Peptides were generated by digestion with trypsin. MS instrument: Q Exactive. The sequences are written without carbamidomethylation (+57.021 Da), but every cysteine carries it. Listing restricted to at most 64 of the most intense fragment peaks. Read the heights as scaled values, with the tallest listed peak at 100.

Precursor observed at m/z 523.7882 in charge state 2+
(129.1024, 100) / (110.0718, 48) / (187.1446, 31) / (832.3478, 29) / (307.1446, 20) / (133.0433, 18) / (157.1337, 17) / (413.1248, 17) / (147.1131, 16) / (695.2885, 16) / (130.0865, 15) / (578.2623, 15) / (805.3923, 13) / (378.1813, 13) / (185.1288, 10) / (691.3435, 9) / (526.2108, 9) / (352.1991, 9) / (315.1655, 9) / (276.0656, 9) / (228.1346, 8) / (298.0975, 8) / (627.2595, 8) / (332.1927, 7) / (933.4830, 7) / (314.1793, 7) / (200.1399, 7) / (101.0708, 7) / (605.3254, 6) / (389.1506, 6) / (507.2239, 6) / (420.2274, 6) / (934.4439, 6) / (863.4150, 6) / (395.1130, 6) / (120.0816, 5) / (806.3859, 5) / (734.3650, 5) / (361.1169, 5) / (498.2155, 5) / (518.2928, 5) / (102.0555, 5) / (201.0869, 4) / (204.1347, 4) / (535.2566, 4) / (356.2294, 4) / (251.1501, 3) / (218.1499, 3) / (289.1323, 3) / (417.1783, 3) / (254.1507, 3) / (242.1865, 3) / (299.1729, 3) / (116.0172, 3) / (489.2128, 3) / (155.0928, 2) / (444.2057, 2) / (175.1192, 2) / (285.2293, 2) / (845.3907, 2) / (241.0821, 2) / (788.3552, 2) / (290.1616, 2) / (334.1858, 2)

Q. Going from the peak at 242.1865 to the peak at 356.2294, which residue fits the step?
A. Between the peaks lies a gap of 114.0429, matching asparagine (N), for which the residue mass is 114.0429.

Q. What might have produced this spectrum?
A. IKNIAECAK
Certainty: 99%

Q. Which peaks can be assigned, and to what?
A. {"y(1)-H2O": 129.1024, "immonium C(cam)": 133.0433, "y(1)": 147.1131, "y(1)-NH3": 130.0865, "y(5)": 578.2623, "y(7)": 805.3923, "y(3)": 378.1813, "y(6)": 691.3435, "y(8)": 933.4830, "y(2)-H2O": 200.1399, "y(4)": 507.2239, "immonium E": 102.0555, "b(3)": 356.2294, "y(2)": 218.1499, "b(2)": 242.1865, "y(4)-H2O": 489.2128, "y(7)-NH3": 788.3552}
Probable second peptide in the scan: LAEESSVQGK (2+), giving b(2) 185.1288, y(2) 204.1347, y(3) 332.1927, y(5) 518.2928, y(6) 605.3254, y(7) 734.3650, y(8) 863.4150, y(9) 934.4439